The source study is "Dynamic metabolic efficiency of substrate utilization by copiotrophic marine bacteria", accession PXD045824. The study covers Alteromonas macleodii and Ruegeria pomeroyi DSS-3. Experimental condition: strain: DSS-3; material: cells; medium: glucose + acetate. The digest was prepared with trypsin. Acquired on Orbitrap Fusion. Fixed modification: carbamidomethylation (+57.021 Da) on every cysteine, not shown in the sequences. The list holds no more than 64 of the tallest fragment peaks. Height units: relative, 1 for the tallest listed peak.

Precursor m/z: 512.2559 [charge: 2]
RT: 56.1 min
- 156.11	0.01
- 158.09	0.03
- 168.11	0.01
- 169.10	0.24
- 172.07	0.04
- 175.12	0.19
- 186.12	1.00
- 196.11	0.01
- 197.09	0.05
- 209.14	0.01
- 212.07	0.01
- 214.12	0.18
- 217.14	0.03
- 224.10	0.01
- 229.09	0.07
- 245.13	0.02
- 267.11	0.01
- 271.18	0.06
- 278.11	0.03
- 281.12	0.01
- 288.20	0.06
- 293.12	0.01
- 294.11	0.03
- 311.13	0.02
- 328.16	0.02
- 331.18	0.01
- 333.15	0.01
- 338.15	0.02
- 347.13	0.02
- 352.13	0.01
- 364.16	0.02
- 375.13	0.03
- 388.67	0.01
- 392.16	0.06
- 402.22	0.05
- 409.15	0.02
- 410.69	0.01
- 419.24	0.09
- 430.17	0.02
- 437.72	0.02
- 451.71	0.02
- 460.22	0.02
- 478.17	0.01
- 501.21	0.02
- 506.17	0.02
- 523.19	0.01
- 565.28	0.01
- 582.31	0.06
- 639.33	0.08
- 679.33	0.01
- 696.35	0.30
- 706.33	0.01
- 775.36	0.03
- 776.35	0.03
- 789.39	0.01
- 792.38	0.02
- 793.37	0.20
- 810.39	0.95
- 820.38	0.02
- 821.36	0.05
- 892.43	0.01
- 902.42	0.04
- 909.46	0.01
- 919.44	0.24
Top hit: NVNGGYMLR
Certainty: 99%
Modifications: none
Elemental formula: C43H70N14O13S
Calculated monoisotopic mass: 1022.4967 Da
Error: +0.5 ppm
Backbone bonds with an ion: 8 of 8
Source protein: Cytochrome b (petB, Q5LX55)
Protein positions: 86-94
Protein's organism: Ruegeria pomeroyi
Measured neutral mass: 1022.497 Da
Annotated peaks:
- 156.11	0.01 ?
- 158.09	0.03 y1-17
- 168.11	0.01 ?
- 169.10	0.24 ?
- 172.07	0.04 int NG
- 175.12	0.19 y1
- 186.12	1.00 a2
- 196.11	0.01 b2-18
- 197.09	0.05 b2-17
- 209.14	0.01 ?
- 212.07	0.01 ?
- 214.12	0.18 b2
- 217.14	0.03 int ML-28
- 224.10	0.01 ?
- 229.09	0.07 int NGG
- 245.13	0.02 int ML
- 267.11	0.01 ?
- 271.18	0.06 y2-17
- 278.11	0.03 int GGY
- 281.12	0.01 ?
- 288.20	0.06 y2
- 293.12	0.01 ?
- 294.11	0.03 ?
- 311.13	0.02 b3-17
- 328.16	0.02 b3
- 331.18	0.01 ?
- 333.15	0.01 ?
- 338.15	0.02 ?
- 347.13	0.02 ?
- 352.13	0.01 int GYM
- 364.16	0.02 ?
- 375.13	0.03 ?
- 388.67	0.01 ?
- 392.16	0.06 int NGGY
- 402.22	0.05 y3-17
- 409.15	0.02 int GGYM
- 410.69	0.01 ?
- 419.24	0.09 y3
- 430.17	0.02 ?
- 437.72	0.02 ?
- 451.71	0.02 ?
- 460.22	0.02 ?
- 478.17	0.01 ?
- 501.21	0.02 ?
- 506.17	0.02 ?
- 523.19	0.01 ?
- 565.28	0.01 y4-17
- 582.31	0.06 y4
- 639.33	0.08 y5
- 679.33	0.01 y6-17
- 696.35	0.30 y6
- 706.33	0.01 ?
- 775.36	0.03 ?
- 776.35	0.03 ?
- 789.39	0.01 ?
- 792.38	0.02 ?
- 793.37	0.20 y7-17
- 810.39	0.95 y7
- 820.38	0.02 ?
- 821.36	0.05 ?
- 892.43	0.01 y8-17
- 902.42	0.04 ?
- 909.46	0.01 y8
- 919.44	0.24 ?